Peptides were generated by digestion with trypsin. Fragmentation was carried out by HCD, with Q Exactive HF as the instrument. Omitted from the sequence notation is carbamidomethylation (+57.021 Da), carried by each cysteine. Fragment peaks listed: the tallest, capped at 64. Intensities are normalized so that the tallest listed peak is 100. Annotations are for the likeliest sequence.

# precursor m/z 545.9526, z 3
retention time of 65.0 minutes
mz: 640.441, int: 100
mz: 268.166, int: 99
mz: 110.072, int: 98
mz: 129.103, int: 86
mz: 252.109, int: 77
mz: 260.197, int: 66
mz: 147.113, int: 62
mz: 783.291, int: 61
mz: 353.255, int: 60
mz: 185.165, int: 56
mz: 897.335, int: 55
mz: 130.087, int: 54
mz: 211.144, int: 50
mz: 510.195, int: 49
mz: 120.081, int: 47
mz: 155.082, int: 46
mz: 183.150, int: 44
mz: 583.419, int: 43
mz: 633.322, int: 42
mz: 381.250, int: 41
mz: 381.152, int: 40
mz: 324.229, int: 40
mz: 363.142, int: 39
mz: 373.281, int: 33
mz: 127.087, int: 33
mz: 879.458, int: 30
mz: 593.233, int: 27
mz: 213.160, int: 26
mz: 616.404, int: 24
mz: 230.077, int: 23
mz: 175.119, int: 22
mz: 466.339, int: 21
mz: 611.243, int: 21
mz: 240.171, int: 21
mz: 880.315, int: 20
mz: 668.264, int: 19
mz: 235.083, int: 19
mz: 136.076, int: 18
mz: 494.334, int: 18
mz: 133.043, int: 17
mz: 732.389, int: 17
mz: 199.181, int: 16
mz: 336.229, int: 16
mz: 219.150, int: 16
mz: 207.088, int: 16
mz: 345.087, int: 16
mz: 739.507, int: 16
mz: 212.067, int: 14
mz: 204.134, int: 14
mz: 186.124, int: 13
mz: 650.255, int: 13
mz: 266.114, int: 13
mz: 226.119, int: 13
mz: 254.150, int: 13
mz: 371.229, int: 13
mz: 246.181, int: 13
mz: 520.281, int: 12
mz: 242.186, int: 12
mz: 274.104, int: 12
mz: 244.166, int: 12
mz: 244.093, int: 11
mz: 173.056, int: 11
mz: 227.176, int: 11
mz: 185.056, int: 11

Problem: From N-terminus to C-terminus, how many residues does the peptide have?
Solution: Peptide length = 15 residues.

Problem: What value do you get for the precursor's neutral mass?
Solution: Taking the proton mass 1.00728 off the m/z and then multiplying by 3 gives 1634.836 Da.

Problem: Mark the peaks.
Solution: y_1 +K = 147.113, y_2 +I = 260.197, y_3 +I = 373.281, y_5 +PL = 583.419, y_6 +G = 640.441, y_7 +V = 739.507, b_2 +HN = 252.109, b_3 +E = 381.152, b_4 +E = 510.195, b_5 +T = 611.243, b_6 +G = 668.264, b_7 +D = 783.291, b_8 +N = 897.335, y_1-H2O = 129.103, y_1-NH3 = 130.087, y_2-H2O = 242.186, b_2-NH3 = 235.083, b_3-H2O = 363.142, b_5-H2O = 593.233, b_6-H2O = 650.255, b_8-NH3 = 880.315, int GP-CO = 127.087, int GP = 155.082, int GD = 173.056, int PL-CO = 183.150, int LI-CO = 199.181, int PL = 211.144, int LI = 227.176, int DN = 230.077, int NE = 244.093, int VGP = 254.150, int GPL = 268.166, int TGD = 274.104, int PLI = 324.229, int GPLI = 381.250, H immonium = 110.072

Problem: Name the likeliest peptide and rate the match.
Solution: HNEETGDNVGPLIIK 0.99

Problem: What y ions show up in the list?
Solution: y1, y2, y3, y5, y6 and y7.

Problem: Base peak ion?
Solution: mz=640.441; ion=y_6; description=the last 6 residues (GPLIIK), charge 1+